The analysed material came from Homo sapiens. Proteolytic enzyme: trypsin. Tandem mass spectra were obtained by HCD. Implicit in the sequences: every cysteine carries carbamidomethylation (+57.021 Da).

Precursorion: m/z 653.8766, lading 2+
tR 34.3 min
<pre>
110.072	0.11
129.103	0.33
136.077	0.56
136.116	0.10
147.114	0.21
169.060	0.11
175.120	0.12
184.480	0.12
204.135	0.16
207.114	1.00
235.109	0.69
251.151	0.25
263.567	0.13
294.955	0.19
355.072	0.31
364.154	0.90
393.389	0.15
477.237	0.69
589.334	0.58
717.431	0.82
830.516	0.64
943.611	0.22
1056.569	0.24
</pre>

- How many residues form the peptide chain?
  The peptide is 12 residues long.

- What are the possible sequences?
  1. AYELIKSANLGK | 0.99

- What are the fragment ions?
  129.103: y1-H2O | 136.077: imm. Y | 147.114: y1 | 204.135: y2 | 207.114: a2 | 235.109: b2 | 364.154: b3 | 477.237: b4 | 589.334: y6 | 717.431: y7 | 830.516: y8

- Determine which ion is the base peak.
  Identity of m/z 207.114: a2 - the first 2 residues (AY), charge 1+, minus CO.